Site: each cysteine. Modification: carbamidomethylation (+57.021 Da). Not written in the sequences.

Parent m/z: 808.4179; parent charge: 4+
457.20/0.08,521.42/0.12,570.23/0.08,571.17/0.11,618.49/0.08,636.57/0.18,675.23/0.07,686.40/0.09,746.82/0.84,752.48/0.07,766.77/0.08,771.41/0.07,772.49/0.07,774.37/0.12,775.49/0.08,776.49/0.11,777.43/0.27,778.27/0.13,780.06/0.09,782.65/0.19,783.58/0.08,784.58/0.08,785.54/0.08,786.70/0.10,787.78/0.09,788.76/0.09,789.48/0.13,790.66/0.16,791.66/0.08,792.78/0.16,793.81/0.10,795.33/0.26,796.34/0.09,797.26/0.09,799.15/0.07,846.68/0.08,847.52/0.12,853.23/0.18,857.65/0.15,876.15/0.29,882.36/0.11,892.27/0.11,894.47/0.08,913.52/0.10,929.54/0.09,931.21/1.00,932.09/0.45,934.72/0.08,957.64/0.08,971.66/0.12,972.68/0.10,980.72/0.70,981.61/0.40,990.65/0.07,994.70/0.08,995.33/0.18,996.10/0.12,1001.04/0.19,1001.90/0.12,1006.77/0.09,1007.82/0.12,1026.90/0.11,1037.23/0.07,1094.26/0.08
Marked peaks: 857.65 -> y15++, 931.21 -> y16++, 980.72 -> y17++, 1094.26 -> y19++, 675.23 -> b6+, 789.48 -> b7+, 457.20 -> b4-H2O+, 771.41 -> b7-H2O+
Match: ETPFLSNPGTNLVFEDEISALQPEVDKLK
Certainty: fairly confident
Formula: C145H228N34O49; Theoretical neutral mass: 3229.6394 Da; Bond coverage: 6 of 28

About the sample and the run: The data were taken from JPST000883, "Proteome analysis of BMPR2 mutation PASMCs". The sample material stems from Mus musculus. Recorded for this sample: material: pulmonary artery smooth muscle cells; treatment: hypoxia. The protein sample was treated with trypsin for digestion. The spectra were recorded on Orbitrap Fusion ETD. Fragment masses are of low resolution, good to about 0.5 m/z.